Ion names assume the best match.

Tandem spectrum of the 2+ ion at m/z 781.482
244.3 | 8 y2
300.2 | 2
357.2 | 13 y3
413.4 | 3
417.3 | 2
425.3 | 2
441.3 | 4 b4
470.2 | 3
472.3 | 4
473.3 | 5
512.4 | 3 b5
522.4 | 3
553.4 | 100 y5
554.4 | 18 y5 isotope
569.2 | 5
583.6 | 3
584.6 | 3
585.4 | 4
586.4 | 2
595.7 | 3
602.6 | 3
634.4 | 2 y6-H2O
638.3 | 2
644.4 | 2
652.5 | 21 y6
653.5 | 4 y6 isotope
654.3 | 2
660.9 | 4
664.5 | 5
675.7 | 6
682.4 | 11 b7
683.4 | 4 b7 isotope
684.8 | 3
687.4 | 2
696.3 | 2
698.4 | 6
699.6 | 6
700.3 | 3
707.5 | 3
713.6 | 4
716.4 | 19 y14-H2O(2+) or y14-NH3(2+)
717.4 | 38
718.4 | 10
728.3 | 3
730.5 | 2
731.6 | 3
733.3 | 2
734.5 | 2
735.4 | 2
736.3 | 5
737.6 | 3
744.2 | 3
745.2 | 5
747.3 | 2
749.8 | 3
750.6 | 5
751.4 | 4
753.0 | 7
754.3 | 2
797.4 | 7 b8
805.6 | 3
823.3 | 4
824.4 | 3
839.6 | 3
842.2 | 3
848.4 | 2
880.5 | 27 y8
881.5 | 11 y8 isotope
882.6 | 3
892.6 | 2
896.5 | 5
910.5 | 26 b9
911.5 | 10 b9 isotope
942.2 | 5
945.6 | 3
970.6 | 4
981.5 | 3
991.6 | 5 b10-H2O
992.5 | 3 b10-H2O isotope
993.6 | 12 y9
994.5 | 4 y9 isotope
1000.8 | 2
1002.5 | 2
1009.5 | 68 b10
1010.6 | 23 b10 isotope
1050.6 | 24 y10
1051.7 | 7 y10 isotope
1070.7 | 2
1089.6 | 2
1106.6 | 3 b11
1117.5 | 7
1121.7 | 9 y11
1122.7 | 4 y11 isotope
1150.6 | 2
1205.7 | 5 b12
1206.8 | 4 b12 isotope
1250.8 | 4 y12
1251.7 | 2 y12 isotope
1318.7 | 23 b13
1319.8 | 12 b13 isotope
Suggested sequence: LVVEAGLDLVPVLPK
P(correct): 0.99
PTMs: none | Backbone bonds with an ion: 11 of 14 | Protein: uracil phosphoribosyltransferase (TCDM_07304, V5BA93) | Position in protein: 57-71 | Organism: Trypanosoma cruzi | Residues the ladder does not order: L1-V3, P14-K15

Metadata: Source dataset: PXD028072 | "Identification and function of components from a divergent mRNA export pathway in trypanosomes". The specimen is from Trypanosoma cruzi Dm28c. Recorded for this sample: strain: Dm28c; treatment: pull-down bait TcSub2. The peptides come from proteins digested with trypsin. The mass spectrometer was LTQ Orbitrap XL ETD. The fragment scans are low resolution (about ±0.5 m/z).